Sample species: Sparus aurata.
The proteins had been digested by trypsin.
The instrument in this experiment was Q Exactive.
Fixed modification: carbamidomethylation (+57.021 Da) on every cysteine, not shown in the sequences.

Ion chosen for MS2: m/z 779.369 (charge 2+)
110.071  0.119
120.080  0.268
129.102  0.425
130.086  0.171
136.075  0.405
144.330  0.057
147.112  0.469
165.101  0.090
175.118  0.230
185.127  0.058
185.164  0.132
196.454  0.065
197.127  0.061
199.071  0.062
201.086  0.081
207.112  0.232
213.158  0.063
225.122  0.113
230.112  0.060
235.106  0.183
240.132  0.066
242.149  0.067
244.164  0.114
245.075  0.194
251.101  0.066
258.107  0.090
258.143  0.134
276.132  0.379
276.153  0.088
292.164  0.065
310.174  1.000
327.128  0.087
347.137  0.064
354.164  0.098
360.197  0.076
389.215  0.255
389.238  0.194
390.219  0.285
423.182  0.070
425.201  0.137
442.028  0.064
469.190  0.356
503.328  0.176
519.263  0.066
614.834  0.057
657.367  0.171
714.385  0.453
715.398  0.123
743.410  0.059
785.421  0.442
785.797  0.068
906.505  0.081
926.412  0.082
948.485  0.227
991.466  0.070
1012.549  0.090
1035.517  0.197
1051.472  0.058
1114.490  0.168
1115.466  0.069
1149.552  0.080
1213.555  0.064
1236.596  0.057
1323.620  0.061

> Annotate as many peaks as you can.
y(7) (714.385); y(8) (785.421); imm Y (136.075); imm F (120.080); a(2) (207.112); y(1) (175.118); y(9) (948.485); y(10) (1035.517); b(2) (235.106); y(6) (657.367); y(11) (1149.552); y(3) (360.197); y(13) (1323.620); y(12) (1236.596)

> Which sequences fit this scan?
SFSSNSYAGPSINAR
Assignment confidence: 0.99

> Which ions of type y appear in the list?
y1, y3, y6, y7, y8, y9, y10, y11, y12 and y13.

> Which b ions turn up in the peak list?
b2.

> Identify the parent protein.
Cytoskeletal type II keratin 8 (A0A1S6JYS2), residues 19 to 33 (shared; other genes: 1).

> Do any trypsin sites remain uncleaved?
No missed cleavages.